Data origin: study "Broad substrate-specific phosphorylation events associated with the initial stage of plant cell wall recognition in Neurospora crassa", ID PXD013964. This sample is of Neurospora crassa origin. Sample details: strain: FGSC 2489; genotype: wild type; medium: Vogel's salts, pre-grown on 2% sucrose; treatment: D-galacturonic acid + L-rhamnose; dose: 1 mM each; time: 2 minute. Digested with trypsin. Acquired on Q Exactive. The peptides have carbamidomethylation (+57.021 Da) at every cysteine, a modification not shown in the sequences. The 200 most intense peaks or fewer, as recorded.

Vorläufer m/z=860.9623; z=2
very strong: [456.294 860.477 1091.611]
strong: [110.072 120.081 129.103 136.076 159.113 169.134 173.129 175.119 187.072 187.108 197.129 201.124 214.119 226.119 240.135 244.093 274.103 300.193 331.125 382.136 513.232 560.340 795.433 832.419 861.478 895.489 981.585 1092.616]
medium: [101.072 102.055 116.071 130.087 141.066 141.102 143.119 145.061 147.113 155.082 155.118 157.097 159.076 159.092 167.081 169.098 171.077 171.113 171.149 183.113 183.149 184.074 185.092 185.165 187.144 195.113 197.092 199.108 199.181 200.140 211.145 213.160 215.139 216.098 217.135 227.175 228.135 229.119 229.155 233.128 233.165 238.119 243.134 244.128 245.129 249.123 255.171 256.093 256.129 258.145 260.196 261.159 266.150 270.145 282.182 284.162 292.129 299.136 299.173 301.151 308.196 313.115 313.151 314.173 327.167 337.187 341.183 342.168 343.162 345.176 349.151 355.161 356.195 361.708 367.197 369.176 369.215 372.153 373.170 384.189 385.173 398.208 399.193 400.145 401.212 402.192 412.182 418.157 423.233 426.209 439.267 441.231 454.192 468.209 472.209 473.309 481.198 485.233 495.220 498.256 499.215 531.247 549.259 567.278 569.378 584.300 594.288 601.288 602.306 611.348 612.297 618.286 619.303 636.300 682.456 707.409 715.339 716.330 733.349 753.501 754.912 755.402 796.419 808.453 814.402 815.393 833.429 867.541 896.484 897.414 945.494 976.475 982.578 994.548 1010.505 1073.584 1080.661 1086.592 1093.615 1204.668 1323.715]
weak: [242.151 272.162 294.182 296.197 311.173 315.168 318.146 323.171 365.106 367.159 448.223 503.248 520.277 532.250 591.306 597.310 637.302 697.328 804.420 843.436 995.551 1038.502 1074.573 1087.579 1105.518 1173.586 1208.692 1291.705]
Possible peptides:
#1 VSGEGSLPVSTFSNVLK	99%
Modifications: none
Molecular formula: C76H125N19O26
Calculated monoisotopic mass: 1719.9043 Da
Matched intensity: 30%
Bonds covered: 12 of 16
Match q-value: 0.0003
Measured neutral mass: 1719.910 Da
Stretches of unproven order: V1-S2, G5-L7, N14-V15
Fragment assignments: y1+ at 147.113, y2+ at 260.196, y4+ at 473.309, y5+ at 560.340, y6+ at 707.409, y7+ at 808.453, y8+ at 895.489, y9+ at 994.548, y10+ at 1091.611, b2+ at 187.108, b3+ at 244.128, b4+ at 373.170, y1-H2O+ at 129.103, y1-NH3+ at 130.087, b2-H2O+ at 169.098, b3-H2O+ at 226.119, b4-H2O+ at 355.161, b5-H2O+ at 412.182, b6-H2O+ at 499.215, b7-H2O+ at 612.297, a2+ at 159.113, a4+ at 345.176, GSL-H2O internal at 240.135, GEG internal at 244.093, SGE-H2O internal at 256.093, GSL internal at 258.145, PVS-H2O internal at 266.150, SGE internal at 274.103, PVS internal at 284.162, SNV internal at 301.151, SGEG internal at 331.125, FSN internal at 349.151, FSNV internal at 448.223, imm E at 102.055, imm F at 120.081, y9+ isotope at 995.551, y10+ isotope at 1092.616, y10+ 2nd isotope at 1093.615